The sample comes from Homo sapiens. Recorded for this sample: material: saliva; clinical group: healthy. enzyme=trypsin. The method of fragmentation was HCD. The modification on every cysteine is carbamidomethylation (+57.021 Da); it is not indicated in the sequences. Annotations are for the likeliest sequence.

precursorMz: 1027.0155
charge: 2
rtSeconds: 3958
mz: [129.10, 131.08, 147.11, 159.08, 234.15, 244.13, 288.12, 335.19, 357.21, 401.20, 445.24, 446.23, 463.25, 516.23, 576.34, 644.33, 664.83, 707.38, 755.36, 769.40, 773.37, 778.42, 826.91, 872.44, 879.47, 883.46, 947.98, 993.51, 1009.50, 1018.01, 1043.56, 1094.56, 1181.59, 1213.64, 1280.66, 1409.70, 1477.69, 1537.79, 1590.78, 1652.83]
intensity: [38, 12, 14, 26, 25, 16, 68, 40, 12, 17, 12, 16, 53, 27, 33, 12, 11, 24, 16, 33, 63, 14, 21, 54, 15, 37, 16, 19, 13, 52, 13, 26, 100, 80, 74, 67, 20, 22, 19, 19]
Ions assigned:
y(1)-H2O	129.10
a(2)	131.08
y(1)	147.11
b(2)	159.08
y(2)	234.15
internal N[+0.9840]K	244.13
b(3)	288.12
y(3)	335.19
internal LN[+0.9840]K	357.21
b(4)	401.20
y(4)-H2O	445.24
y(4)-NH3	446.23
y(4)	463.25
b(5)	516.23
y(5)	576.34
b(6)	644.33
b(13)-H2O(2+)	664.83
y(6)	707.38
b(7)-H2O	755.36
y(14)(2+)	769.40
b(7)	773.37
y(7)	778.42
y(15)(2+)	826.91
b(8)	872.44
y(8)	879.47
y(16)(2+)	883.46
y(17)(2+)	947.98
y(9)	993.51
precursor-H2O(2+)	1018.01
y(10)	1094.56
y(11)	1181.59
y(12)	1280.66
y(13)	1409.70
b(14)	1477.69
y(14)	1537.79
b(15)	1590.78
y(15)	1652.83
Hits:
1. SAELN[+0.9840]KEVSTNTAMIQTSK (99%)
Backbone bonds with an ion: 17 of 18
From protein: Keratin, type I cytoskeletal 13 (KRT13, P13646)
Location: 300-318
Species: Homo sapiens
Observed mass: 2052.016 Da
Order not fixed by the main ion series: S1-A2